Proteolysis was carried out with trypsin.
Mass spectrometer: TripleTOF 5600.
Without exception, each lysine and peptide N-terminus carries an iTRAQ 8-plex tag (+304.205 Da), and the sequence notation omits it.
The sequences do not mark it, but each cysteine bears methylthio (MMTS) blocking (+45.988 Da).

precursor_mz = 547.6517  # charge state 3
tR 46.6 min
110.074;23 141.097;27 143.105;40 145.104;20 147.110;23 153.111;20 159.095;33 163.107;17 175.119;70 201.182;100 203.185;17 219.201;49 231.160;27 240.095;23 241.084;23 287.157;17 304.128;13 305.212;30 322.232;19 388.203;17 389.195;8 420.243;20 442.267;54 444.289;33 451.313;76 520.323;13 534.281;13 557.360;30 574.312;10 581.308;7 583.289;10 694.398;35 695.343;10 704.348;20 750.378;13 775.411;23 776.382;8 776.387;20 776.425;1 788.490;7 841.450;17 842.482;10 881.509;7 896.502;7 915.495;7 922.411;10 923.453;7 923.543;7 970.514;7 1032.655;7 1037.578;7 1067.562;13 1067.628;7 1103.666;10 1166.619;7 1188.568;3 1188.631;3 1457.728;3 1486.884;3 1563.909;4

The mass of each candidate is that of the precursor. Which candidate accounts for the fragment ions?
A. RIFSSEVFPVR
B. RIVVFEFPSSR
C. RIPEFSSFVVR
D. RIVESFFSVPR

Answer: C

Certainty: secure, 99%
Fragment assignments: 175.119 [y1] | 520.323 [y4] | 694.398 [y6] | 841.450 [y7] | 970.514 [y8] | 1067.562 [y9] | 534.281 [y9^2] | 231.160 [b1^2] | 305.212 [tag ion]